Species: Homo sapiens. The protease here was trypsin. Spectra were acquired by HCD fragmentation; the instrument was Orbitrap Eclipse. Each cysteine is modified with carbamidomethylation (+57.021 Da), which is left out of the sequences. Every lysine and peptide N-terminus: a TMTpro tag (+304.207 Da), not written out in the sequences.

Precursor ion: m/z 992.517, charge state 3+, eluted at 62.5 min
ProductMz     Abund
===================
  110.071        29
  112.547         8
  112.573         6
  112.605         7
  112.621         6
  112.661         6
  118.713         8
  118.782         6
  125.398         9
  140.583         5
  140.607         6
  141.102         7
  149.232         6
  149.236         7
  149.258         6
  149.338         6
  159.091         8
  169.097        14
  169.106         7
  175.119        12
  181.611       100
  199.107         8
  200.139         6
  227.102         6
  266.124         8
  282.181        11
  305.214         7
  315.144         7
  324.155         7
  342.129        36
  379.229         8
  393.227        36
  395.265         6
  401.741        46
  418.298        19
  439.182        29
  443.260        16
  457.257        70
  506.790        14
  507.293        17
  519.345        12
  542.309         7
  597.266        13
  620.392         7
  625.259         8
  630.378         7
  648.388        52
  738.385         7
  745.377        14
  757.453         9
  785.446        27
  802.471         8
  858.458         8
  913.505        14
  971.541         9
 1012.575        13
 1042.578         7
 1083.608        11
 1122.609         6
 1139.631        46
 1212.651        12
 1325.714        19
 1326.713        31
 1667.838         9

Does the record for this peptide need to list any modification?
The answer is no.

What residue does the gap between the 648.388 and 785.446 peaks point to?
A gap of 137.058 fits histidine (H), residue mass 137.059.

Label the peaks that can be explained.
457.257 -> b5(2+) | 648.388 -> b3 | 1139.631 -> y9 | 342.129 -> internal PED | 393.227 -> b4(2+) | 110.071 -> immonium H | 439.182 -> internal PPED | 785.446 -> b4 | 418.298 -> b1 | 1325.714 -> y10 | 507.293 -> b6(2+) isotope | 913.505 -> b5 | 169.097 -> internal PA | 745.377 -> y5 | 506.790 -> b6(2+) | 1012.575 -> b6 | 1212.651 -> b8 | 519.345 -> b2 | 175.119 -> y1 | 1083.608 -> b7 | 282.181 -> internal PAL | 971.541 -> y7 | 757.453 -> a4 | 199.107 -> internal EP-CO | 858.458 -> y6 | 159.091 -> immonium W | 625.259 -> internal PPEDW | 266.124 -> internal HQ | 620.392 -> a3 | 141.102 -> internal PA-CO | 1042.578 -> y8 | 324.155 -> internal EPP | 542.309 -> b7(2+) | 305.214 -> tag ion | 315.144 -> internal WQ | 630.378 -> b3-H2O | 227.102 -> internal EP | 1122.609 -> y9-NH3 | 395.265 -> internal PALI

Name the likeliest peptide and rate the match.
LTEHQVAEPPEDWPALIWQQQR, probability 99%

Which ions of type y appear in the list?
y1, y5, y6, y7, y8, y9 and y10.

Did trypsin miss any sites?
Missed cleavages: none.